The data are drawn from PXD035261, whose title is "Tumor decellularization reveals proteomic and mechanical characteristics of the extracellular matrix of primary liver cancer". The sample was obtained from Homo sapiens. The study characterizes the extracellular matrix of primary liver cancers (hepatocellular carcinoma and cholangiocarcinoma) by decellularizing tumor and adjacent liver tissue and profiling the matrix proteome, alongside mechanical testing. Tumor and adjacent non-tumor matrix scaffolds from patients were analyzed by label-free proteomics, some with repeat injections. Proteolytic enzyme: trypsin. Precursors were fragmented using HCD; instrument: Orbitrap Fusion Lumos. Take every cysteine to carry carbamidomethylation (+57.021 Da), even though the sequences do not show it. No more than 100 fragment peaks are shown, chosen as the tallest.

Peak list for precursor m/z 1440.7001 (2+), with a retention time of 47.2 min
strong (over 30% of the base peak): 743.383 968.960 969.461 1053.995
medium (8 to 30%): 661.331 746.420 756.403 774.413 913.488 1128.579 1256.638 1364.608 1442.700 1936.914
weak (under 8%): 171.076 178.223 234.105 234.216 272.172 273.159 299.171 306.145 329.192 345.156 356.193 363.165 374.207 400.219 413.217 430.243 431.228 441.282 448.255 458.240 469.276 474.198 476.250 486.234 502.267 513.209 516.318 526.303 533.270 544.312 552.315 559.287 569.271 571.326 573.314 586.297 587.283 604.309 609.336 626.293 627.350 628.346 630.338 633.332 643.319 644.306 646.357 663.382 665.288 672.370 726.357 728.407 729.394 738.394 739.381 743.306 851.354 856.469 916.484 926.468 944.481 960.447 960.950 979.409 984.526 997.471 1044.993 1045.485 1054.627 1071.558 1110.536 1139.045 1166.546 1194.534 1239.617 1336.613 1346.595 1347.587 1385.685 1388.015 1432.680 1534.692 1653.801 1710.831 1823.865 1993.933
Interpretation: GFTGLQGLP(+15.99)GP(+15.99)P(+15.99)GPNGEQGSAGIP(+15.99)GPFGPR (0.90)
Molecular formula: C126H190N36O42 | Theoretical neutral mass: 2879.3838 Da | Observed mass: 2879.386 Da | Order not shown by the fragments: G1-T3, P14-N15, P26-F27, P29-R30
Peak annotations:
743.38,y7
1054.00,y22++
969.46,y20++ isotope
968.96,y20++
756.40,b8-H2O
913.49,y9
774.41,b8
1128.58,y12
1936.91,y20
746.42,a8
1256.64,y13
661.33,b7
1442.70,y15
984.53,y10
1045.49,y22-NH3++
448.26,a5
1653.80,y17
476.25,b5
643.32,b7-H2O
1993.93,y21
1110.54,y23++
329.19,y3
1823.87,y19
1071.56,y11
587.28,b6-NH3
299.17,internal-GLQ
458.24,b5-H2O
644.31,b7-NH3
630.34,y6
573.31,y5
604.31,b6
400.22,internal-TGLQ
997.47,y21++
856.47,y8
1710.83,y18
726.36,y7-NH3
345.16,b4-H2O
569.27,internal-P(+15.99)GPFGP
926.47,b10-H2O
586.30,b6-H2O
1239.62,y13-NH3
1044.99,y22-H2O++
1385.69,y14
944.48,b10
1139.05,y24++
171.08,internal-P(+15.99)G
960.95,y20-NH3++ isotope
363.17,b4
356.19,internal-GLQG
633.33,a7
306.15,b3
272.17,y2
916.48,a10
960.45,y20-NH3++